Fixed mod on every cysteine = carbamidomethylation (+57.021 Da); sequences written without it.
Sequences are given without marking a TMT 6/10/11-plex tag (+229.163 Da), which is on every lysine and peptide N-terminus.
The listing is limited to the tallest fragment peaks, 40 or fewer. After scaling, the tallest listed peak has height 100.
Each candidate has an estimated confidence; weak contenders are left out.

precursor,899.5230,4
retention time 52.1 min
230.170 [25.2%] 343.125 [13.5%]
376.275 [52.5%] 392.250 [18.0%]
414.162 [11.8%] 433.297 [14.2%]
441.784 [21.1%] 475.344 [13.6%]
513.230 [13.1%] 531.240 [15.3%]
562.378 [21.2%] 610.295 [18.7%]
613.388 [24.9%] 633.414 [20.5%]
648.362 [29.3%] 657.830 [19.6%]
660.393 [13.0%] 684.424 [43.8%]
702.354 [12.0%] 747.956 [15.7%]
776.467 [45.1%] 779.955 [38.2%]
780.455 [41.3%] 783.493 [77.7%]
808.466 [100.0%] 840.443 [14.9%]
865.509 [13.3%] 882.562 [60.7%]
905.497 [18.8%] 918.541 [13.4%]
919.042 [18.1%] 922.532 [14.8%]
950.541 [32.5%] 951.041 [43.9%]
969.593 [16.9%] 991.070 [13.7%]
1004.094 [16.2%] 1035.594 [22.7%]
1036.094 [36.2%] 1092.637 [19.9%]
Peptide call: GNLVAVVSNGTAVLGLGNIGPAAGKPVM[Oxidation]EGK at M+1 (leaning, 75%) or GNLVAVVSN[Deamidated]GTAVLGLGNIGPAAGKPVM[Oxidation]EGK (doubtful, 10%) or none of these (doubtful, 15%)
Precursor neutral mass: 3594.063 Da (M+1 peak)
Peak labels (best match):
tag ion 230.170
y1 376.275
y2 433.297
b4 613.388
y8++ 660.393
b5 684.424
y11-CH4SO++ 747.956
y12-CH4SO++ 776.467
y11++ 779.955
y11++ isotope 780.455
b6 783.493
y12++ 808.466
b7 882.562
y6 905.497
y15-CH4SO++ 918.541
y15-CH4SO++ isotope 919.042
y15++ 950.541
y15++ isotope 951.041
b8 969.593
y17++ 1035.594
y17++ isotope 1036.094

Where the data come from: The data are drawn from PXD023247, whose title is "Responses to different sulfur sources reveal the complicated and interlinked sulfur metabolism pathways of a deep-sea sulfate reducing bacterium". The sample is from Oceanidesulfovibrio marinus. Protease used: trypsin. Instrument: Q Exactive Plus, HCD.